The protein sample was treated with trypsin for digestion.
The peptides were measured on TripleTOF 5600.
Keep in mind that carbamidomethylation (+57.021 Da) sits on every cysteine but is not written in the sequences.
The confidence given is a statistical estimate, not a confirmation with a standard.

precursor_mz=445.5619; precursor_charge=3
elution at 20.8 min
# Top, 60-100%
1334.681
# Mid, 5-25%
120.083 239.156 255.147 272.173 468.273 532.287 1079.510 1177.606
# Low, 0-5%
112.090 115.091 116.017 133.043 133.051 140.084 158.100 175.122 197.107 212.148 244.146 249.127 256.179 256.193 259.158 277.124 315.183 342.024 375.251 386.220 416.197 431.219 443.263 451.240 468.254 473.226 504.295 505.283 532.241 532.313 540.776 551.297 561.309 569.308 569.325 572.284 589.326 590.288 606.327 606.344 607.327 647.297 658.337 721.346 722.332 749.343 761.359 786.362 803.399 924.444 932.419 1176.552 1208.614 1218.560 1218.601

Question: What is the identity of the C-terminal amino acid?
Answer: Arginine, written R.

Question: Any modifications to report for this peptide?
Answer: No.

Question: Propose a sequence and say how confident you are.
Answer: VRFEGCTGRPR, high

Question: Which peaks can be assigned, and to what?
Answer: 175.122 (y1); 272.173 (y2); 803.399 (y7); 1079.510 (y9); 256.179 (b2); 532.287 (b4); 749.343 (b6); 255.147 (y2-NH3); 468.273 (y4-NH3); 569.308 (y5-NH3); 786.362 (y7-NH3); 386.220 (b3-NH3); 572.284 (b5-NH3); 375.251 (a3); 504.295 (a4); 721.346 (a6); 1334.681 (precursor); 120.083 (immonium F); 133.043 (immonium C(cam))

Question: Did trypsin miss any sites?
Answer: 1, on the C-terminal side of R2.

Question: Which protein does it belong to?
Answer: Cadherin-1 (Cdh1, P09803), residues 57 to 67.